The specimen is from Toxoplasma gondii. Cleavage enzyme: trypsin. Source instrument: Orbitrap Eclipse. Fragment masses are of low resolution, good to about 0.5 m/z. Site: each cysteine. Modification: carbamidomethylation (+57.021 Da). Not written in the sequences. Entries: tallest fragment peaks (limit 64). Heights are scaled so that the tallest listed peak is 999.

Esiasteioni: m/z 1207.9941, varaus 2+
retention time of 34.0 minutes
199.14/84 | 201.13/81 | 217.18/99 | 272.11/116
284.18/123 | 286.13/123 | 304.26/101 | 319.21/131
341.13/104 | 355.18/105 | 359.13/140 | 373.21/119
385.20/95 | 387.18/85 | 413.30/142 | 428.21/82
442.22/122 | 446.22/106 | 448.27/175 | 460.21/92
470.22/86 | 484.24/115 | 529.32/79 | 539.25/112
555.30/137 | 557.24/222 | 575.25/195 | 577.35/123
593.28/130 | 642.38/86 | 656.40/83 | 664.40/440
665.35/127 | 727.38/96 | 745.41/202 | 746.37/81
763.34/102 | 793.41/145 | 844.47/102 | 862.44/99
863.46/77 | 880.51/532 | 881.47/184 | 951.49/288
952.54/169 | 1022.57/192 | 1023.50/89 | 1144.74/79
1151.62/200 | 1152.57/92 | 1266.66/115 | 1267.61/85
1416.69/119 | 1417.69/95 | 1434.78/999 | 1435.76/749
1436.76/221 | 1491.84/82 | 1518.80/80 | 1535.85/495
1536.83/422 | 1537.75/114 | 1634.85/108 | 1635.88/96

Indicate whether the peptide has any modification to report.
No, none.

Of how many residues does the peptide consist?
It has 24 residues.

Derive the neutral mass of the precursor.
Applying (m/z − 1.00728) × 2 yields 2413.974 Da.

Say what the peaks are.
319.21 y3 +GDK, 448.27 y4 +E, 577.35 y5 +E, 664.40 y6 +S, 793.41 y7 +E, 951.49 y9 +AS, 1022.57 y10 +A, 1151.62 y11 +E, 1266.66 y12 +D, 1434.78 y14 +PA, 1535.85 y15 +T, 1634.85 y16 +V, 593.28 b6, 1416.69 y14-H2O, 446.22 b5-H2O, 575.25 b6-H2O, 763.34 b8-H2O, 862.44 b9-H2O or y8-H2O, 880.51 y8 or b9, 665.35 y6 13C, 952.54 y9 13C, 1023.50 y10 13C, 1152.57 y11 13C, 1267.61 y12 13C, 1435.76 y14 13C, 1536.83 y15 13C, 1635.88 y16 13C

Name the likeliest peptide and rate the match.
DSSSSESTVTPADEAASESEEGDK (prob. 0.99)

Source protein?
Dense granule protein 4 (GRA4, Q27002), residues 242 to 265.

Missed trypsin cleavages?
The peptide contains none.

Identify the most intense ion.
m/z 1434.78 is y14: the last 14 residues (PADEAASESEEGDK), charge 1+.

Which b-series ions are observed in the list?
b6.